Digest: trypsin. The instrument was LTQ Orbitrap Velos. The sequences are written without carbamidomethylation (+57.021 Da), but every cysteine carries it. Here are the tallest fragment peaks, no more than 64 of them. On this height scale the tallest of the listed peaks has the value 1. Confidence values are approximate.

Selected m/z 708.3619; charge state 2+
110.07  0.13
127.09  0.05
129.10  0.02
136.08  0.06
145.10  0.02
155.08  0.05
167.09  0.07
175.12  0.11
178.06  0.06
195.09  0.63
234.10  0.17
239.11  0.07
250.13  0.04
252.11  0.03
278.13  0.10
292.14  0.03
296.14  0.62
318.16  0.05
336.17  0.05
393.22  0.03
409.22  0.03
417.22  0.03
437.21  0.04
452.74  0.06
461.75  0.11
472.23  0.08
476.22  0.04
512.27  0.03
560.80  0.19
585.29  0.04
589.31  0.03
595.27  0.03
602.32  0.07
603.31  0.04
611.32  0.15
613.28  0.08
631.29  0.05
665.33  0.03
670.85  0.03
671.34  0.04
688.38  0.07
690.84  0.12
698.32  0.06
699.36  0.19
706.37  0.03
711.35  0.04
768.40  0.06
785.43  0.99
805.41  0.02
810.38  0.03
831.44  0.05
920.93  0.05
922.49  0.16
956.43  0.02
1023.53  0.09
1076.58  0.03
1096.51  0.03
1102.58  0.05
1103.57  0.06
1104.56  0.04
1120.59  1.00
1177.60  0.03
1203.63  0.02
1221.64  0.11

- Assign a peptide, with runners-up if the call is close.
  GHTPTHPGTLNQR, 99%

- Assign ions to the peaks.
  175.12: y1 +R; 417.22: y3 +NQ; 688.38: y6 +GTL; 785.43: y7 +P; 393.22: y7^2; 922.49: y8 +H; 461.75: y8^2; 1023.53: y9 +T; 512.27: y9^2; 1120.59: y10 +P; 560.80: y10^2; 1221.64: y11 +T; 611.32: y11^2; 195.09: b2 +GH; 296.14: b3 +T; 631.29: b6 +PTH; 671.34: y6-NH3; 768.40: y7-NH3; 452.74: y8-H2O^2; 1102.58: y10-H2O; 1103.57: y10-NH3; 1203.63: y11-H2O; 602.32: y11-H2O^2; 670.85: y12-H2O^2; 278.13: b3-H2O; 476.22: b5-H2O; 613.28: b6-H2O; 167.09: a2; 699.36: precursor-H2O^2; 127.09: internal PG-CO; 155.08: internal PG; 239.11: internal HT; 292.14: internal HPG; 318.16: internal HTP-H2O; 336.17: internal HTP; 437.21: internal HTPT; 110.07: immonium H

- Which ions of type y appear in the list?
  y1, y3, y6, y7, y8, y9, y10 and y11.

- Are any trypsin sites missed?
  None present.

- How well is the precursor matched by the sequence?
  The expected m/z is 708.3606, making the error +1.9 ppm.